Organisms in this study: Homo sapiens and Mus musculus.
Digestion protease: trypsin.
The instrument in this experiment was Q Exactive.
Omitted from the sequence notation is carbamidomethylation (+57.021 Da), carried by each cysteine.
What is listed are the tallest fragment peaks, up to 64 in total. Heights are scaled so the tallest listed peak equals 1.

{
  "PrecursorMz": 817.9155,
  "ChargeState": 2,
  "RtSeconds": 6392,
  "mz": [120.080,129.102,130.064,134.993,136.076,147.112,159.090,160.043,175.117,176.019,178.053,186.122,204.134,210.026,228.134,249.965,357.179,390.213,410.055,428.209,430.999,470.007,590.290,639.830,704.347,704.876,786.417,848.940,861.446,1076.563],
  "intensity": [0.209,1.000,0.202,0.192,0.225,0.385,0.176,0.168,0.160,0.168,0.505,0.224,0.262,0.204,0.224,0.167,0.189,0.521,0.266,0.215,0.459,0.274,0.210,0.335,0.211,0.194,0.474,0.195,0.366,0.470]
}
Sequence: AGVEAMSKSLAAEWGK, high
Chemical formula: C71H115N19O23S | Calculated monoisotopic mass: 1633.8134 Da | Bond coverage: 9 of 15 | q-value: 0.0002 | Stretches of unproven order: A1-V3, S7-K8, S9-A11, A12-E13
Peak labels: 147.112 y(1) | 204.134 y(2) | 390.213 y(3) | 590.290 y(5) | 861.446 y(8) | 1076.563 y(10) | 639.830 y(12)++ | 704.347 y(13)++ | 228.134 b(3) | 357.179 b(4) | 428.209 b(5) | 129.102 y(1)-H2O | 186.122 y(2)-H2O | 159.090 immonium W